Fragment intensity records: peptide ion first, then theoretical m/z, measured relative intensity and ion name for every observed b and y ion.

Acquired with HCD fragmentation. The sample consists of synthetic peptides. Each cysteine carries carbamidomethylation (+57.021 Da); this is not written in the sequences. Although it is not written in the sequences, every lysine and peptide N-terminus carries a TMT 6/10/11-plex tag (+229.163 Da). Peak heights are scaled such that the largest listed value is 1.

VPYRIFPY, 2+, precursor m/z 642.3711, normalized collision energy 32
-----
279.134;0.61 [y(2)],
329.239;1.00 [b(1)],
373.232;0.22 [b(4)^2],
426.202;0.10 [y(3)],
429.774;0.08 [b(5)^2],
503.308;0.27 [b(6)^2],
551.834;0.09 [b(7)^2],
589.355;0.02 [b(3)],
955.504;0.76 [y(7)],
1005.608;0.04 [b(6)]
-----

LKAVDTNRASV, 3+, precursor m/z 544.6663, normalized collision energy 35
-----
118.086;0.05 [y(1)],
205.118;0.15 [y(2)],
276.155;0.01 [y(3)],
343.254;0.10 [b(1)],
350.760;0.21 [b(2)^2],
386.278;0.17 [b(3)^2],
432.257;0.02 [y(4)],
435.812;0.27 [b(4)^2],
493.326;1.00 [b(5)^2],
543.850;0.10 [b(6)^2],
546.299;0.01 [y(5)],
600.871;0.09 [b(7)^2],
645.372;0.09 [y(10)^2],
647.347;0.23 [y(6)],
762.374;0.05 [y(7)],
861.442;0.03 [y(8)],
932.480;0.04 [y(9)]
-----

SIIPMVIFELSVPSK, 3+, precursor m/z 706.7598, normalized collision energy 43
-----
280.684;0.03 [y(3)^2],
317.202;0.09 [b(1)],
376.276;0.31 [y(1)],
430.286;0.28 [b(2)],
463.308;0.18 [y(2)],
543.370;0.86 [b(3)],
560.361;1.00 [y(3)],
640.423;0.04 [b(4)],
659.429;0.08 [y(4)],
746.461;0.07 [y(5)],
771.464;0.81 [b(5)],
859.545;0.02 [y(6)],
870.532;0.71 [b(6)],
983.616;0.18 [b(7)],
1130.684;0.01 [b(8)]
-----

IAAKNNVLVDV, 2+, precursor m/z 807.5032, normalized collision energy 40
-----
233.113;0.04 [y(2)],
343.254;0.18 [b(1)],
414.291;0.12 [b(2)],
478.818;0.12 [b(5)^2],
485.328;0.07 [b(3)],
535.840;1.00 [b(6)^2],
585.374;0.59 [b(7)^2],
641.916;0.30 [b(8)^2],
691.450;0.05 [b(9)^2],
748.964;0.09 [b(10)^2],
956.629;0.01 [b(5)],
1070.672;0.03 [b(6)],
1169.741;0.01 [b(7)],
1271.752;0.01 [y(10)]
-----